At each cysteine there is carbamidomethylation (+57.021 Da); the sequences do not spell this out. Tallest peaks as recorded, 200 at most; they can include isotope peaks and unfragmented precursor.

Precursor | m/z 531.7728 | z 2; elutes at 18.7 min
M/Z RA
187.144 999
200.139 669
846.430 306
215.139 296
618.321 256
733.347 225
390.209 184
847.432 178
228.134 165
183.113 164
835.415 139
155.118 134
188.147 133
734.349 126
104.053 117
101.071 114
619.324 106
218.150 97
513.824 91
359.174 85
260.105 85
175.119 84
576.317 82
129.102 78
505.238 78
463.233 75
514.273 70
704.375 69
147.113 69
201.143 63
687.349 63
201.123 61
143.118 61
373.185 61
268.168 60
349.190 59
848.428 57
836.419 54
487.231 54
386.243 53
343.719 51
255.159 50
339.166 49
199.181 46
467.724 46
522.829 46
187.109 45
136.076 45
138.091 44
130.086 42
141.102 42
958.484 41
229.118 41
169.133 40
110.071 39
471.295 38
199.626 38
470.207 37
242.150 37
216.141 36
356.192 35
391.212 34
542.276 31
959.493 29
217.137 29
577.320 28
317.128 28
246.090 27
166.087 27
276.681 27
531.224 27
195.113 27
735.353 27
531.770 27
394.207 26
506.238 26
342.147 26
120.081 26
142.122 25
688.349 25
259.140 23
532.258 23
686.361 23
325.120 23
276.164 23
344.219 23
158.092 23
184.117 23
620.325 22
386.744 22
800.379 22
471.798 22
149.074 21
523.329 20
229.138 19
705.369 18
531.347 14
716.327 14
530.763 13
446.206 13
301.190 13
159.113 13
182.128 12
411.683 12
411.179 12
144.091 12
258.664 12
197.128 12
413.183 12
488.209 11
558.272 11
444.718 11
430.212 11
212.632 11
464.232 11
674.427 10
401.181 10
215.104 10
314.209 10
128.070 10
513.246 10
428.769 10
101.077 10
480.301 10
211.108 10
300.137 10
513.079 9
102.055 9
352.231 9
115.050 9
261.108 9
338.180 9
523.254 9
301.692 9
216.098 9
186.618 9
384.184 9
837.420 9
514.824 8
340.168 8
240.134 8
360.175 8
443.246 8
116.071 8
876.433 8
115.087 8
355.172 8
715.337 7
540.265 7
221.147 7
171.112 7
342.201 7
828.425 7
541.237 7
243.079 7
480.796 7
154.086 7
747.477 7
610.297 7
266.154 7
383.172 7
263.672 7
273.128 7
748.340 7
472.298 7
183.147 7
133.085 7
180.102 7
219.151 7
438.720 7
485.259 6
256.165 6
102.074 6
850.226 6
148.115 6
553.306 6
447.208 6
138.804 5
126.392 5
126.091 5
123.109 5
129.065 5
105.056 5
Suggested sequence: NLMQLNMAK
Confidence: confident, 99%
Alternative assignments: none found
Mods: none; Theoretical neutral mass: 1061.5362 Da; Explained intensity: 29%; Bonds covered: 7 of 8; Source protein: Keratocan (KERA, O60938); Residues: 193-201; Neutral mass: 1061.531 Da
Marked peaks:
200.139 → a2
228.134 → b2
835.415 → y7
104.053 → imm. M
101.071 → imm. Q
218.150 → y2
359.174 → b3
576.317 → y5
129.102 → y1-H2O
463.233 → y4
704.375 → y6
147.113 → y1
201.143 → a2 13C
687.349 → y6-NH3
201.123 → y2-NH3
349.190 → y3
836.419 → y7 13C
487.231 → b4
130.086 → y1-NH3
470.207 → b4-NH3
356.192 → int. QLN
577.320 → y5 13C
317.128 → int. NMA
342.147 → b3-NH3
688.349 → y6-NH3 13C
229.138 → b2 13C
446.206 → y4-NH3
430.212 → int. LNMA
211.108 → b2-NH3
837.420 → y7 13C2
360.175 → b3 13C
219.151 → y2 13C
102.074 → imm. Q 13C
148.115 → y1 13C
447.208 → y4-NH3 13C
105.056 → imm. M 13C
Probably co-isolated: TLLDIDNTR [z=2] - y1 175.119, b2 215.139, y2 276.164, y3 390.209, b4 443.246, y4 505.238, y5 618.321, y6 733.347, y7 846.430

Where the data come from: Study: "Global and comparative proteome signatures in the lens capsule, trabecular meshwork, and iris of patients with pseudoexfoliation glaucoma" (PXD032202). Sample: Homo sapiens. Tissue lysed in guanidine-HCl, reduced with TCEP, alkylated with iodoacetamide, trypsin digested, C18 cleanup; EASY-nLC 1000 nanoLC (90 min gradient) on Q Exactive, top10 HCD DDA, label-free. The sample: clinical group: pseudoexfoliation glaucoma. The enzyme used for digestion was trypsin. MS2 spectra: HCD, acquired on Q Exactive.